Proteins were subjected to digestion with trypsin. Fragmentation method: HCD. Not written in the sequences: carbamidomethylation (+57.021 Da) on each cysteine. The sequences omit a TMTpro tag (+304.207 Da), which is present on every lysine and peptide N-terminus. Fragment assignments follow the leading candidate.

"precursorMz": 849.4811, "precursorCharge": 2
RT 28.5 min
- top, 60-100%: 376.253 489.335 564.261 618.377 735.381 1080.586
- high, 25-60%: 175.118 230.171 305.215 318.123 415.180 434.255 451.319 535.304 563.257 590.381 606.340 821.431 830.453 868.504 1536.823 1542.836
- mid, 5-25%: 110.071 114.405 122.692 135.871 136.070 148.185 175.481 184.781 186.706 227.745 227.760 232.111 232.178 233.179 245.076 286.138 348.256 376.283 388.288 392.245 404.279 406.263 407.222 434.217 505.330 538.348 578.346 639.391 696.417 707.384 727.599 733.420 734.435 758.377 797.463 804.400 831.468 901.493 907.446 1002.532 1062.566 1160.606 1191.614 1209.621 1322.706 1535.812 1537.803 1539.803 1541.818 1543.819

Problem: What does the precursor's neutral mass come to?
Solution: It comes to 1696.948 Da, via (m/z − 1.00728) × 2.

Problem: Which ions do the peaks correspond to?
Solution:
mz,ion
451.319,y1 +K
538.348,y2 +S
639.391,y3 +T
696.417,y4 +G
797.463,y5 +T
868.504,y6 +A
1080.586,y8 +PD
1209.621,y9 +E
1322.706,y10 +L
376.253,b1 +A
489.335,b2 +L
618.377,b3 +E
830.453,b5 +PD
901.493,b6 +A
1002.532,b7 +T
1160.606,b9 +GT
1062.566,y8-H2O
1191.614,y9-H2O
348.256,a1
590.381,a3
305.215,cleaved tag

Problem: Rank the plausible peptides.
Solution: ALEPDATGTSK (prob. 0.99)

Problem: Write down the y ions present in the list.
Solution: y1, y2, y3, y4, y5, y6, y8, y9 and y10.

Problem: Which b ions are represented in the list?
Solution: b1, b2, b3, b5, b6, b7 and b9.

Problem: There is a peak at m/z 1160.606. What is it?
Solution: Peak m/z 1160.606 -> b9: the first 9 residues (ALEPDATGT), charge 1+.

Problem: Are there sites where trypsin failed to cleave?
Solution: The peptide contains none.